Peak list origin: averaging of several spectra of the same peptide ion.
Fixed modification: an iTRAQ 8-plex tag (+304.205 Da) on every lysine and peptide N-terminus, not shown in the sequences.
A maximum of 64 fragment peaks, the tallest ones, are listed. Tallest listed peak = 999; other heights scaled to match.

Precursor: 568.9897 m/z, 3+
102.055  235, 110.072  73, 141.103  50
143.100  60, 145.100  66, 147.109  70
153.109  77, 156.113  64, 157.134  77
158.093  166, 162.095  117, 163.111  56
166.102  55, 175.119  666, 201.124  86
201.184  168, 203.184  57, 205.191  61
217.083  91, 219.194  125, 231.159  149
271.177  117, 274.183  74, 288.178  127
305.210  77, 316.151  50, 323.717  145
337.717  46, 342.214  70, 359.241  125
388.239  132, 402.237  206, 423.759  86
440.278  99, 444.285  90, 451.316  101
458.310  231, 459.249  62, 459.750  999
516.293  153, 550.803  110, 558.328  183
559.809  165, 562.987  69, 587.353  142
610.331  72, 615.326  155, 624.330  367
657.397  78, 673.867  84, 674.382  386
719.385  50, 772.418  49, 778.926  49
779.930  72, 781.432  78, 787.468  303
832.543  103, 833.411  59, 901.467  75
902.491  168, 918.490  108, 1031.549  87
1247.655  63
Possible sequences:
  RNVEDLSEVALR (99%)
Formula: C65[13C]7H125N22[15N]O24; Calculated monoisotopic mass: 1703.9473 Da; From protein: L-lactate dehydrogenase (lldD, P33232); Residues whose order the peaks leave open: A10-L11
Peak annotations:
102.055  235 (E immonium), 110.072  73 (?), 141.103  50 (?)
143.100  60 (?), 145.100  66 (?), 147.109  70 (?)
153.109  77 (?), 156.113  64 (?), 157.134  77 (?)
158.093  166 (y1-NH3), 162.095  117 (?), 163.111  56 (?)
166.102  55 (?), 175.119  666 (y1), 201.124  86 (internal LS)
201.184  168 (?), 203.184  57 (?), 205.191  61 (?)
217.083  91 (internal SE), 219.194  125 (?), 231.159  149 (b1^2)
271.177  117 (y2-NH3), 274.183  74 (?), 288.178  127 (b2^2)
305.210  77 (whole tag), 316.151  50 (internal DLS), 323.717  145 (?)
337.717  46 (b3^2), 342.214  70 (y3-NH3), 359.241  125 (y3)
388.239  132 (?), 402.237  206 (b4^2), 423.759  86 (?)
440.278  99 (?), 444.285  90 (?), 451.316  101 (?)
458.310  231 (y4), 459.249  62 (?), 459.750  999 (b5^2)
516.293  153 (b6^2), 550.803  110 (b7-H2O^2), 558.328  183 (b2-NH3)
559.809  165 (b7^2), 562.987  69 (prec-H2O^3), 587.353  142 (y5)
610.331  72 (?), 615.326  155 (b8-H2O^2), 624.330  367 (b8^2)
657.397  78 (b3-NH3), 673.867  84 (b9^2), 674.382  386 (y6)
719.385  50 (?), 772.418  49 (?), 778.926  49 (?)
779.930  72 (?), 781.432  78 (?), 787.468  303 (y7)
832.543  103 (?), 833.411  59 (?), 901.467  75 (b5-NH3)
902.491  168 (y8), 918.490  108 (b5), 1031.549  87 (?)
1247.655  63 (b8)

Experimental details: Origin (species): Escherichia coli. Fragmentation = HCD.